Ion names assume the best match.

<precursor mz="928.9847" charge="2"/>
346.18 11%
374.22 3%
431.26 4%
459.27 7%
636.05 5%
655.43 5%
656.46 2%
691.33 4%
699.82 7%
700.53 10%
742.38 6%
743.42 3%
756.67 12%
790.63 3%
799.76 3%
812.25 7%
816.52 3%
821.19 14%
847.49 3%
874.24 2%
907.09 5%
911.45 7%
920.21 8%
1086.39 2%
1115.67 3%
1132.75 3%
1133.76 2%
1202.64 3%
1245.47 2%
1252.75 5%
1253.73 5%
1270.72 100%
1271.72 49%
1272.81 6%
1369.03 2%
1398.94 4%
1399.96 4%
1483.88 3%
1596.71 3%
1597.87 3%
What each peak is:
374.22,y3 +NIK
655.43,y6 +PLA
1270.72,y13
636.05,y13^2
1398.94,y14 +K
756.67,y15^2 +I
821.19,y16^2 +E
346.18,b3 +TDE
459.27,b4 +I
1115.67,b11
1202.64,b12 +S
1483.88,b15 +PLA
1597.87,b16 +N
1252.75,y13-H2O
431.26,a4
920.21,precursor-H2O^2
1271.72,y13 M+1
1399.96,y14 M+1
Interpretation: TDEIKPSGTGESPLANIK
Chance of being right: 99%
Lower-ranked matches: nothing close
Mods: none
Molecular formula: C79H133N21O30
Precursor mass error: +1.1 ppm
Share of listed intensity explained: 73%
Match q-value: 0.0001
Residues whose order the peaks leave open: T1-D2, P6-E11, P13-A15, I17-K18

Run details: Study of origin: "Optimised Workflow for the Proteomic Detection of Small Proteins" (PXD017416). Organism: Bacillus subtilis subsp. subtilis str. 168. Sample details: strain: 168 trp+; material: cells; extract: trypsin digest; method: LTQ Orbitrap Elite, CID. Digestion of the proteins employed trypsin. The spectra were recorded with CID fragmentation. Low-resolution MS/MS; allow 0.5 m/z on fragment masses.